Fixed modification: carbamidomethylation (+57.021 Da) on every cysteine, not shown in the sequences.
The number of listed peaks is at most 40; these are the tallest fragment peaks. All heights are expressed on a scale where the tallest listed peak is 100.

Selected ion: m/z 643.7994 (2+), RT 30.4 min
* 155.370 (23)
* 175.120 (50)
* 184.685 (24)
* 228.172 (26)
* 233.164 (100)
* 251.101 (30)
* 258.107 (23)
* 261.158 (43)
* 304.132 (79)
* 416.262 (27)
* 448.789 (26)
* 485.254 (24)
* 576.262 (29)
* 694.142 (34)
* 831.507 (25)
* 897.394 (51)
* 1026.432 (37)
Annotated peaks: 233.164 = a2; 258.107 = int AAD; 261.158 = b2; 576.262 = y5; 897.394 = b8; 1026.432 = y9
Best hit: FLESYAADNEK 90%
Calculated monoisotopic mass: 1285.5826 Da; Precursor mass error: +1.2 ppm; Bonds covered: 3 of 10; Protein: UPF3B regulator of nonsense mediated mRNA decay (UPF3B, A0AAA9SYT0); Protein positions: 163-173

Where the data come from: Species of origin: Bos taurus. The sample: material: anterior pituitary; time: 21 weeks of age. The sample was digested using trypsin. Instrument used: Q Exactive HF. Fragmentation used: HCD.